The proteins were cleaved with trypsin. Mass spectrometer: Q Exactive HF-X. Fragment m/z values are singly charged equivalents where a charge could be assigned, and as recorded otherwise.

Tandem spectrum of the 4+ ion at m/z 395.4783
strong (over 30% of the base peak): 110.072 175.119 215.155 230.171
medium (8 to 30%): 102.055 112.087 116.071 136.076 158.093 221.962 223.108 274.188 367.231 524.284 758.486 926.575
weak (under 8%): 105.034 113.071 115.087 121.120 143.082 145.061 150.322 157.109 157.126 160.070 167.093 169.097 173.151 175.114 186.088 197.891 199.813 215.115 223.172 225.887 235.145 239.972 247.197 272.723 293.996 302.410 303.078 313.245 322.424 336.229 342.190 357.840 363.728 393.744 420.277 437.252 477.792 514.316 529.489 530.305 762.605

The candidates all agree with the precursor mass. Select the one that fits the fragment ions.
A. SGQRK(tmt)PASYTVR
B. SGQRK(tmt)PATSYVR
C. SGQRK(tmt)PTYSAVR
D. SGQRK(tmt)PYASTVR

Final answer: B, SGQRK(tmt)PATSYVR. b and y ions matched to peaks: 6 for A, 8 for B, 5 for C and 5 for D.

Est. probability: 99%
Peak annotations: y1 (175.119); y2 (274.188); y3 (437.252); y4 (524.284); b2 (145.061); b4^2 (215.115); b5^2 (393.744); b7^2 (477.792); y1-H2O (157.109); y1-NH3 (158.093); GQR internal (342.190); R-NH3 immonium (112.087); Y immonium (136.076); intact tag (230.171)